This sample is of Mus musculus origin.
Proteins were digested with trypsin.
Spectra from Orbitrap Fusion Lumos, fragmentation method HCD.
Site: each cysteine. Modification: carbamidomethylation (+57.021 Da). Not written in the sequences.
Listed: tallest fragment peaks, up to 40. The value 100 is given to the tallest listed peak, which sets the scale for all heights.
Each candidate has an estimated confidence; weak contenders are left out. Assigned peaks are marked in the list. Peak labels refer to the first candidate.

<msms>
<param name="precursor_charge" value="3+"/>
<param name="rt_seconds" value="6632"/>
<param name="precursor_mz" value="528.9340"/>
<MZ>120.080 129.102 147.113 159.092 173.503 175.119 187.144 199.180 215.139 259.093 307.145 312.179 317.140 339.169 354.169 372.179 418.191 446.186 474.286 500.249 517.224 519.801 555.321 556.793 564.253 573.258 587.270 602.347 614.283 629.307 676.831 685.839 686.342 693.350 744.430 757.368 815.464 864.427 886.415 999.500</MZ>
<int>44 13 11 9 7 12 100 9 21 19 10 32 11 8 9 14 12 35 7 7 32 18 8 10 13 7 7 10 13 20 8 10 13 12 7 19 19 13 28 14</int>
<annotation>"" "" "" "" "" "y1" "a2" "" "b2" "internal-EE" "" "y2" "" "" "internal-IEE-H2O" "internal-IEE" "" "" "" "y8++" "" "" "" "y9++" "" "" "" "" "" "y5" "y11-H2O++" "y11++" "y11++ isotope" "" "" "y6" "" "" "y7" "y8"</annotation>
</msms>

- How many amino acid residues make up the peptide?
  Peptide length = 13 residues.

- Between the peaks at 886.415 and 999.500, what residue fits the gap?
  The gap equals 113.085 and corresponds to leucine or isoleucine (L/I), which has a residue mass of 113.084.

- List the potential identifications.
  * TIEELLEQTTDHR [99%]

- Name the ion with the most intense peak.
  The peak at m/z 187.144 is assigned to a2, which represents the first 2 residues (TI), charge 1+, minus CO.

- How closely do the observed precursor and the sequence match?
  Expected m/z 528.9336; deviation +0.7 ppm.

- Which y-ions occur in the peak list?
  y1, y2, y5, y6, y7, y8, y9 and y11.

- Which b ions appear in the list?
  b2.